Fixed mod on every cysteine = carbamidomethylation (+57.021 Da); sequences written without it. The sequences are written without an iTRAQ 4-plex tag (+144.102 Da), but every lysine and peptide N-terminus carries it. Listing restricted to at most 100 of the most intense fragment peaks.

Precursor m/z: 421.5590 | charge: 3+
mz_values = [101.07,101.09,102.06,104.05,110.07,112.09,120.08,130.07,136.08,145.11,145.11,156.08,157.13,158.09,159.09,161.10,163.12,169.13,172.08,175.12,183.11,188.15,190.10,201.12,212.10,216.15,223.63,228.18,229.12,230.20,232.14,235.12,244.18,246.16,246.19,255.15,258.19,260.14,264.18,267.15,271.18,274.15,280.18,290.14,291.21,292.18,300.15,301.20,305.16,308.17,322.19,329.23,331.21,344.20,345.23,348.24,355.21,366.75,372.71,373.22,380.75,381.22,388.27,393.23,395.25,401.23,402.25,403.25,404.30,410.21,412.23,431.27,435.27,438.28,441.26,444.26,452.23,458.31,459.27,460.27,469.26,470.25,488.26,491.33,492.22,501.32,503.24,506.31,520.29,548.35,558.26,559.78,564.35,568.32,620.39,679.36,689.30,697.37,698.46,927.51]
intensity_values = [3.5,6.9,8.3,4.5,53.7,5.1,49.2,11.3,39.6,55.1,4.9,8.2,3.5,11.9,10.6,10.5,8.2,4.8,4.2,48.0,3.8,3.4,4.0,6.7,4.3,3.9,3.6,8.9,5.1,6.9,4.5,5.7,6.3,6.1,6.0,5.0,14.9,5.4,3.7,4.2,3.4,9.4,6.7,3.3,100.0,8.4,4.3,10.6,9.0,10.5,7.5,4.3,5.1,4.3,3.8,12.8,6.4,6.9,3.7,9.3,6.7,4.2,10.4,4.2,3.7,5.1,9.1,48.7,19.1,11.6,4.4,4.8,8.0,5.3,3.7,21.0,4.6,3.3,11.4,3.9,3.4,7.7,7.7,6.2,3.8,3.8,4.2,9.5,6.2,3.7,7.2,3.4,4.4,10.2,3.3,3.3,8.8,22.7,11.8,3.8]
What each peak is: 175.12 (y1 +R); 290.14 (y2 +D); 223.63 (y3 2+ +R); 410.21 (y6 2+ +LME); 503.24 (y8 2+ +AD); 258.19 (b1 +L); 329.23 (b2 +A); 444.26 (b3 +D); 158.09 (y1-NH3); 558.26 (y4-NH3); 689.30 (y5-NH3); 230.20 (a1); 102.06 (E immonium); 104.05 (M immonium); 112.09 (R-NH3 immonium); 145.11 (intact tag)
Best candidate: LADLMERDR, fairly high, 90%
Modifications: only the fixed ones; Elemental formula: C49[13C]3H91N16[15N]O17S; Monoisotopic mass: 1261.6571 Da; Precursor error: -1.5 ppm; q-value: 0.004; Neutral mass: 1261.655 Da; Residues whose order the peaks leave open: L4-E6

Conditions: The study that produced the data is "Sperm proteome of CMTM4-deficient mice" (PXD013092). Biological source: Mus musculus. Sample details: material: sperm; itraq mix: Cmtm4 knockout and wild type. Protein cleavage by trypsin. Tandem mass spectra were obtained on Q Exactive.